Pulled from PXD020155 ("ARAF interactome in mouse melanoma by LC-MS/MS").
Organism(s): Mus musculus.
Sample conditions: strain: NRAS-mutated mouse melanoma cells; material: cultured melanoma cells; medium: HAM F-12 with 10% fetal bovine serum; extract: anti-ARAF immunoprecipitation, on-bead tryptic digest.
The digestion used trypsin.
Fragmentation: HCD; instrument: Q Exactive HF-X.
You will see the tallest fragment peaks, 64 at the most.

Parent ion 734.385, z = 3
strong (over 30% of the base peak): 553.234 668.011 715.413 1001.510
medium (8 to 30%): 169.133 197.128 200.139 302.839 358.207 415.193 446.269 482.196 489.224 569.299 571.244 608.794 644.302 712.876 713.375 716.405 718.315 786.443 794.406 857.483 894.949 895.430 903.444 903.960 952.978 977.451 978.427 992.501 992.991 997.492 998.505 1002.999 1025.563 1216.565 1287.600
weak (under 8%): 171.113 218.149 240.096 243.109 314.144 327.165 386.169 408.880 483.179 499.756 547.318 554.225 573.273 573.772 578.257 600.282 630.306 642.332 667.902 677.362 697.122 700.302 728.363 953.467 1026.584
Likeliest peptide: AKPVW(diox)YAGRDPAAAPATGNKK (confidence 0.90)
Modifications: dioxidation on W5
Monoisotopic mass: 2200.1389 Da
Cleavages seen: 12 of 20
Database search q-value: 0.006
From protein: 2-oxoglutarate dehydrogenase complex component E1 (Ogdh, Q60597)
Location: 980-1000
Taxon: Mus musculus
Observed mass: 2200.133 Da
Order not shown by the fragments: A1-K2, G8-D10, P11-A12, P15-A16, G18-K21
Interpreted peaks: b2 (200.139); int. PATG (327.165); y7 2+ (358.207); int. PVW(diox) (415.193); y4 (446.269); y5 (547.318); int. PATGNK (569.299); int. PVW(diox)Y (578.257); y19 3+ (668.011); y14 2+ (677.362); y15 2+ (712.876); y15 2+ isotope (713.375); y7 (715.413); y8 (786.443); y16 2+ (794.406); y9 (857.483); y17 2+ (903.444); y18 2+ (952.978); y19-H2O 2+ (992.501); y19-NH3 2+ (992.991); y19 2+ (1001.510); y11 (1025.563)